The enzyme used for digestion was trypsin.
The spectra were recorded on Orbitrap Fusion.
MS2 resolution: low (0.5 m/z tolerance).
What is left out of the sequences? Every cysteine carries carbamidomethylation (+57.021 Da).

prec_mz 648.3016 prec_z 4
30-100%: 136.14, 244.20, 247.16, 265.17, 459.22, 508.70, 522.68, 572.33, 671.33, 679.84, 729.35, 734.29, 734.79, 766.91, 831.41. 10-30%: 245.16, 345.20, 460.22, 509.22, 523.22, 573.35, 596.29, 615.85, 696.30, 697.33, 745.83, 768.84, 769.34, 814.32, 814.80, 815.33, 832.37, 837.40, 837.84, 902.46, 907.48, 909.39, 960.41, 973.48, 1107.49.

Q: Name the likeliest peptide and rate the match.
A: {"EYPM[+15.9949]QSVHNPHFFECVINTPK": "99%"}

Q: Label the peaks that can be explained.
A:
m/z 136.14: Y immonium
m/z 244.20: y2+
m/z 265.17: a2+
m/z 345.20: y3+
m/z 459.22: y4+
m/z 509.22: a4+
m/z 572.33: y5+
m/z 573.35: y5+ isotope
m/z 671.33: y6+
m/z 696.30: y11++
m/z 734.29: b6-H2O+ or y18+++
m/z 766.91: y19+++
m/z 814.32: y7-NH3+
m/z 831.41: y7+
m/z 832.37: y7+ isotope
m/z 1107.49: y9+

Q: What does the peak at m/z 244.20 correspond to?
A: You are looking at y2+ at m/z 244.20, which corresponds to the last 2 residues (PK), charge 1+.

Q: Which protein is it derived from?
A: 1,4-alpha-glucan branching enzyme GlgB (glgB, Q114I1), residues 58 to 78.

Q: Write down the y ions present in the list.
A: y2, y3, y4, y5, y6, y7, y9, y11 and y19.

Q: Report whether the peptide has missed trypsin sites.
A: No, none.